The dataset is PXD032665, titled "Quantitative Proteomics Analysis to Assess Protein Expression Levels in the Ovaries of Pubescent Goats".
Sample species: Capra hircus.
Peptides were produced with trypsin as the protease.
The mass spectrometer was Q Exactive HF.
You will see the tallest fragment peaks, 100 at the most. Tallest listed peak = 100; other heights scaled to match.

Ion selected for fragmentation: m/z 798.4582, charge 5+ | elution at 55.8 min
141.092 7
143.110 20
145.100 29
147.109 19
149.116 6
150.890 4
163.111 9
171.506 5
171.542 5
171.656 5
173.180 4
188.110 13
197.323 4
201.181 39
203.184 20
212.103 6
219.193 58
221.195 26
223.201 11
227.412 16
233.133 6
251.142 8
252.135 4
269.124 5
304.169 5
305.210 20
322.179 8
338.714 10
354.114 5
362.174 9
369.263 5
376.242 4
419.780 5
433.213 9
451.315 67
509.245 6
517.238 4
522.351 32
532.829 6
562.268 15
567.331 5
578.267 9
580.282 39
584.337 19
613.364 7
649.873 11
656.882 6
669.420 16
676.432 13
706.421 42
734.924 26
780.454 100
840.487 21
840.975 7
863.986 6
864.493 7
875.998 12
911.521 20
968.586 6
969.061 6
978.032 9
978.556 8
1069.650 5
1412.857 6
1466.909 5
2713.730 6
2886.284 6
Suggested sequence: [+304.2054]-K[+304.2054]TPESFLGPNAALVDLDSLVSRPGPAAPGAK[+304.2054] (99%)
Molecular formula: C158[13C]21H295N46[15N]3O52 | Calculated mass: 3987.2561 Da | Mass error: -0.4 ppm | Backbone bonds with an ion: 17 of 30 | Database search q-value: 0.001 | Stretches of unproven order: P3-E4, S5-F6, P9-N10, L13-V14, D15-L16, D17-V20, P23-A27, P28-G29
Peaks accounted for:
- GPN internal, 269.124
- whole tag, 305.210
- y4++, 338.714
- b1++, 369.263
- b2++, 419.780
- y1, 451.315
- y2, 522.351
- b4++, 532.829
- b5-H2O++, 567.331
- y10++, 613.364
- b6++, 649.873
- y11++, 656.882
- y4, 676.432
- b7++, 706.421
- b8++, 734.924
- b10++, 840.487
- y15++, 863.986
- y15++ iso1, 864.493
- b11++, 875.998
- b12++, 911.521
- y17++, 978.032
- y9, 1069.650